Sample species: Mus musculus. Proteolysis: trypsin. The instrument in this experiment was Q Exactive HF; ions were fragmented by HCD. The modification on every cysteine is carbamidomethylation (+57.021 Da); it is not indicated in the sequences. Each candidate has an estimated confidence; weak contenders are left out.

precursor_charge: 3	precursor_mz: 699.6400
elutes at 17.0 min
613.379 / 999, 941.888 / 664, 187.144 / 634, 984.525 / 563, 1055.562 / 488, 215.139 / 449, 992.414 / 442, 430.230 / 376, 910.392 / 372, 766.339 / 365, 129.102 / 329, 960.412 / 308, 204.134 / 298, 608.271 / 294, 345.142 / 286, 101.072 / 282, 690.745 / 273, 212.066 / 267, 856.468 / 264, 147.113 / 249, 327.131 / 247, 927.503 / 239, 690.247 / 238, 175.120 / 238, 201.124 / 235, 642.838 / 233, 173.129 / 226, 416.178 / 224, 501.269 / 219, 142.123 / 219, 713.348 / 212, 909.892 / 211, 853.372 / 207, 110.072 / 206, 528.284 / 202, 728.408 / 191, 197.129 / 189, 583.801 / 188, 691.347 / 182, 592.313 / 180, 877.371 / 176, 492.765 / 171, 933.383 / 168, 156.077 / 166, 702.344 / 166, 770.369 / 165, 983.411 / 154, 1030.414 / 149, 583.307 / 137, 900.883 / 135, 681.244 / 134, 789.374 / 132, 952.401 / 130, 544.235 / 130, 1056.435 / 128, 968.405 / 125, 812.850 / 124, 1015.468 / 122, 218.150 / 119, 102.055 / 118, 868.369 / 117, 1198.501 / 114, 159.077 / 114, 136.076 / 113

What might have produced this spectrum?
ITEEQREENDSGTGGM(+15.99)EAK
Confidence: 99%

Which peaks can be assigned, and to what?
101.07 (immonium Q), 102.06 (immonium E), 129.10 (y1-H2O), 147.11 (y1), 187.14 (a2), 197.13 (b2-H2O), 201.12 (y2-NH3), 215.14 (b2), 218.15 (y2), 430.23 (y4-CH4SO), 608.27 (y6), 702.34 (y8-CH4SO), 766.34 (y8), 789.37 (y9-CH4SO), 812.85 (y15(2+)), 853.37 (y9), 868.37 (y16-H2O(2+)), 877.37 (y16(2+)), 909.89 (y17-CH4SO(2+)), 910.39 (y17-CH4SO(2+) iso1), 933.38 (y17-NH3(2+)), 941.89 (y17(2+)), 960.41 (y18-CH4SO(2+)), 968.41 (y10), 983.41 (y18-H2O(2+)), 992.41 (y18(2+)), 1015.47 (b8)

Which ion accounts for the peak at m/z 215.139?
m/z 215.139 is identified as b2, representing the first 2 residues (IT), charge 1+.

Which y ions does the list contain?
y1, y2, y6, y8, y9, y10, y15, y16, y17 and y18.

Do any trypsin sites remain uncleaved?
The chain stayed uncut after R6, which makes 1.

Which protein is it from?
Nesprin-2 (Syne2, Q6ZWQ0), residues 3202 to 3220.